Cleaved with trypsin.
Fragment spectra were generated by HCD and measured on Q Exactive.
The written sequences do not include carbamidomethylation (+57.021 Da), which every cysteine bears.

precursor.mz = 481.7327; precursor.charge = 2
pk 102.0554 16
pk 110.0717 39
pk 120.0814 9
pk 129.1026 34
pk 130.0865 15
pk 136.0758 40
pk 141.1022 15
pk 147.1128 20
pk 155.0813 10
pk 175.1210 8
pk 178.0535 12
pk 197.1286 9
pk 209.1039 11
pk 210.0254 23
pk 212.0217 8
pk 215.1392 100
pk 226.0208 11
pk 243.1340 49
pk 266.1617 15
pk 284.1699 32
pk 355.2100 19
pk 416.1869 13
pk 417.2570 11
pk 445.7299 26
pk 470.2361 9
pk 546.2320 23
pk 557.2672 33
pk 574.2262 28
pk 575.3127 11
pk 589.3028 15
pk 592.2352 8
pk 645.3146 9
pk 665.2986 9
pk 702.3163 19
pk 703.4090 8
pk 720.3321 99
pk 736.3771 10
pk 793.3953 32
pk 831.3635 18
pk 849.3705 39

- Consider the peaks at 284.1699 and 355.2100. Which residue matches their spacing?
  The gap comes to 71.0401. The residue that fits is alanine (A), residue mass 71.0371.

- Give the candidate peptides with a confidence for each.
  * LEYSDAHK - 99%

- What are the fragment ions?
  102.0554 imm E, 110.0717 imm H, 129.1026 y1-H2O, 130.0865 y1-NH3, 136.0758 imm Y, 147.1128 y1, 209.1039 internal AH, 215.1392 a2, 243.1340 b2, 266.1617 y2-H2O, 284.1699 y2, 355.2100 y3, 416.1869 y7-H2O^2, 470.2361 y4, 557.2672 y5, 702.3163 y6-H2O, 720.3321 y6, 831.3635 y7-H2O, 849.3705 y7
Apparently also in the isolation window: APGFGDNRK (2+), giving 417.2570 y3, 589.3028 y5, 736.3771 y6, 793.3953 y7